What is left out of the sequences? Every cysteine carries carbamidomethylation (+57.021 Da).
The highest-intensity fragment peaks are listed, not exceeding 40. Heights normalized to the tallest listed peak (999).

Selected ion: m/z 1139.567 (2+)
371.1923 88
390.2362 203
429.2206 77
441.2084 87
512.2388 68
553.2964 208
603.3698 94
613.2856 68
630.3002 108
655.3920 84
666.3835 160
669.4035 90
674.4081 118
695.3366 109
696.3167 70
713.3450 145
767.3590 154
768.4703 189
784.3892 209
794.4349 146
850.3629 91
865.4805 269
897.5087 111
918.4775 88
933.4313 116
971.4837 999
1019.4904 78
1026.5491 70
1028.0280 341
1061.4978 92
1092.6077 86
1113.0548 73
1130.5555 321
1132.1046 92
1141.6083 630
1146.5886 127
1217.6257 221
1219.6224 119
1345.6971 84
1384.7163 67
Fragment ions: 603.3698 is y5, 674.4081 is y6 +A, 918.4775 is y8 +DE, 1146.5886 is y10 +DL, 1217.6257 is y11 +A, 371.1923 is b3 +QLE, 933.4313 is b9, 1061.4978 is b10 +Q, 512.2388 is b5-NH3, 613.2856 is b6-NH3, 713.3450 is b7-H2O, 784.3892 is b8-H2O, 1130.5555 is prec-H2O++
Candidate peptides: {"QLESATTAMQADLDEALTELK": "high"}
Molecular formula: C95H160N24O38S
Monoisotopic mass: 2277.1046 Da
Share of listed intensity explained: 27%
Protein match: Myosin tail domain-containing protein (XAT740_LOCUS62193, A0A816HIK0)
Measured neutral mass: 2277.119 Da

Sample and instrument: Sample source (organism): Adineta vaga. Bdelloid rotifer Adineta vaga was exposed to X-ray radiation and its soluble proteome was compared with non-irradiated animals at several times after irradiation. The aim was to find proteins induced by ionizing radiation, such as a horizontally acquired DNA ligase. Recorded for this sample: material: whole animal soluble protein extract. Cleaved with trypsin. Spectra were acquired on timsTOF Pro.